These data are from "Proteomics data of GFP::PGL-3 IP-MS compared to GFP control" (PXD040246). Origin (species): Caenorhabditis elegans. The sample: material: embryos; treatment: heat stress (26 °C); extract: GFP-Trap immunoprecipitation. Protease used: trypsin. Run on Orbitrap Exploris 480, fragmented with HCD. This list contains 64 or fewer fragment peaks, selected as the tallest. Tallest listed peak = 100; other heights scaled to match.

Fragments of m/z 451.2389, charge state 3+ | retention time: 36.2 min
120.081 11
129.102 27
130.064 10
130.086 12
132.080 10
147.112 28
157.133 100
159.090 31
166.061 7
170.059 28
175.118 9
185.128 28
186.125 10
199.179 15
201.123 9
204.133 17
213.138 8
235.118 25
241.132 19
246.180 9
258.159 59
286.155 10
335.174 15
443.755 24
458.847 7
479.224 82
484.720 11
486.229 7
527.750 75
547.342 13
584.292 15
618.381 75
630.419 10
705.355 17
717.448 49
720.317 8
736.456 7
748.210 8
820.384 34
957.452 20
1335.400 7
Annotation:
- 157.133: a2
- 479.224: y8++
- 527.750: y9++
- 820.384: y7
- 147.112: y1
- 185.128: b2
- 129.102: y1-H2O
- 235.118: internal PH
- 204.133: y2
- 705.355: y6
- 335.174: y3
- 584.292: y10++
- 130.086: y1-NH3
Peptide matches:
1. ALLPHDLQEMGK (prob. 99%)
Modifications: none
Calculated mass: 1350.6966 Da
Precursor error: -1.3 ppm
Bonds covered: 8 of 11
Protein's organism: Caenorhabditis elegans
Measured neutral mass: 1350.695 Da
Order taken from the database: A1-L2, L7-E9